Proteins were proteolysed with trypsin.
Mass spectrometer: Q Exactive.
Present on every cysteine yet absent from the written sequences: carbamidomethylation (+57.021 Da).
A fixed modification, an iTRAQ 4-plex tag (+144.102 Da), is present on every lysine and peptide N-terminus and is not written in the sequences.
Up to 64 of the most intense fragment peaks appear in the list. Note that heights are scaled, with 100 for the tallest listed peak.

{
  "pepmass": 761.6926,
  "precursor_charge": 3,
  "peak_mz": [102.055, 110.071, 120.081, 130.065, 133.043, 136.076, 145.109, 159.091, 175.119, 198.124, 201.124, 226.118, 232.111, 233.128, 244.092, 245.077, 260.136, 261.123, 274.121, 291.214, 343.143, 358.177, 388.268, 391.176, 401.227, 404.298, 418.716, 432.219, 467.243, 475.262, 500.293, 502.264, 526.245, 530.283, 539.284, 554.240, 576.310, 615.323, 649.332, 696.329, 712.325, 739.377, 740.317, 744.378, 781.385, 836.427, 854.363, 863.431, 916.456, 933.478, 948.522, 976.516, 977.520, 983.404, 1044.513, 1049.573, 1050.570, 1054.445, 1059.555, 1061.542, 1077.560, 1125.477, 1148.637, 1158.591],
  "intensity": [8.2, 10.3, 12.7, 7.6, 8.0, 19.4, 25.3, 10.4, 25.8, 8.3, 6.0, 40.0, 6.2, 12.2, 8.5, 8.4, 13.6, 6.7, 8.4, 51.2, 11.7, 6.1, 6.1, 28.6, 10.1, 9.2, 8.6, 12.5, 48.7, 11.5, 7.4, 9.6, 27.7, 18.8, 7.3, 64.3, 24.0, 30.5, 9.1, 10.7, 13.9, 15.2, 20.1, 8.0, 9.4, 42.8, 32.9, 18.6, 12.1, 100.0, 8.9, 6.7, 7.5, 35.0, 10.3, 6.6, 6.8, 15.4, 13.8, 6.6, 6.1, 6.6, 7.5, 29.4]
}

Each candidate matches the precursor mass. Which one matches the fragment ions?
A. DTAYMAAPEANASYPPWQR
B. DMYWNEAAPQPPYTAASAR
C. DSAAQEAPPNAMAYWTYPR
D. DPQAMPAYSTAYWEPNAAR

Select B (DMYWNEAAPQPPYTAASAR). For the b and y ions, the match counts are 3 for A, 19 for B, 2 for C and 2 for D.

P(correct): 0.99
Ion assignments:
y9 933.478
b3 554.240
y9^2 467.243
y8 836.427
internal PQ 226.118
b6 983.404
b5 854.363
y12^2 615.323
y11 1158.591
b2 391.176
a3 526.245
y1 175.119
cleaved tag 145.109
y6 576.310
b4 740.317
Y immonium 136.076
b7 1054.445
y7 739.377
a4 712.325
b1 260.136
internal PY-28 233.128
y9-17 916.456
y5 475.262
W immonium 159.091
y10-17 1044.513
y8^2 418.716
internal NE 244.092
internal PQ-28 198.124
E immonium 102.055
internal PY 261.123
b8 1125.477
y10 1061.542
internal PPY 358.177